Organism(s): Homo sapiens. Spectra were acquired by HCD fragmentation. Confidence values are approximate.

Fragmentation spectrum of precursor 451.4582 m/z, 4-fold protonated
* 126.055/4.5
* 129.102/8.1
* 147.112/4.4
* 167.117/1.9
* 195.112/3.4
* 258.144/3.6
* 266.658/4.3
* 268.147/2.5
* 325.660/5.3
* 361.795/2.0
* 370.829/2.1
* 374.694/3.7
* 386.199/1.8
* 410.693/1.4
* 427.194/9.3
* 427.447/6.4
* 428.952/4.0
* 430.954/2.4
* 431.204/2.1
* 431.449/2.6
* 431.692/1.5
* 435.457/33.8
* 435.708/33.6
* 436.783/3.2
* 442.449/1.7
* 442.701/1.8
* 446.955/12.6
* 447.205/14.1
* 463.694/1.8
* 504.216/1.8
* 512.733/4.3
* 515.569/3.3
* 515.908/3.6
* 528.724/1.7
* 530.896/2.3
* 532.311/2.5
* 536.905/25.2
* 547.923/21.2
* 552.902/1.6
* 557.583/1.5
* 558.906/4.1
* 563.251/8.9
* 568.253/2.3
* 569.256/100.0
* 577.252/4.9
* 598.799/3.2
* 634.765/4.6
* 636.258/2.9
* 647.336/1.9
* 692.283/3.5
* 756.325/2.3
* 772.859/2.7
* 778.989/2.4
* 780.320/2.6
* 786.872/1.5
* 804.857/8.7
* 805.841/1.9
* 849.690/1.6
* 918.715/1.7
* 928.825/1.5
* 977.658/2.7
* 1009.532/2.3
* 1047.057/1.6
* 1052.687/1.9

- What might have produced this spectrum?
  PPPKDDEM[+15.9949]ETDKQEK, 0.99

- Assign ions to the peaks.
  y1-H2O	129.102
y1	147.112
a2	167.117
b2	195.112
y2-H2O	258.144
y4(2+)	266.658
b5(2+)	268.147
b6(2+)	325.660
y6(2+)	374.694
y3-H2O	386.199
y14(4+)	427.194
y14(4+) isotope	427.447
precursor-CH4SO(4+)	435.457
precursor-CH4SO(4+) isotope	435.708
precursor-H2O(4+)	446.955
precursor-NH3(4+)	447.205
b8(2+)	463.694
y8-NH3(2+)	504.216
y8(2+)	512.733
y4	532.311
y13(3+)	536.905
b14(3+)	552.902
y9-H2O(2+)	568.253
y14(3+)	569.256
y9(2+)	577.252
y10(2+)	634.765
b11(2+)	636.258
y5	647.336
y11(2+)	692.283
y12(2+)	756.325
y13-CH4SO(2+)	772.859
y13(2+)	804.857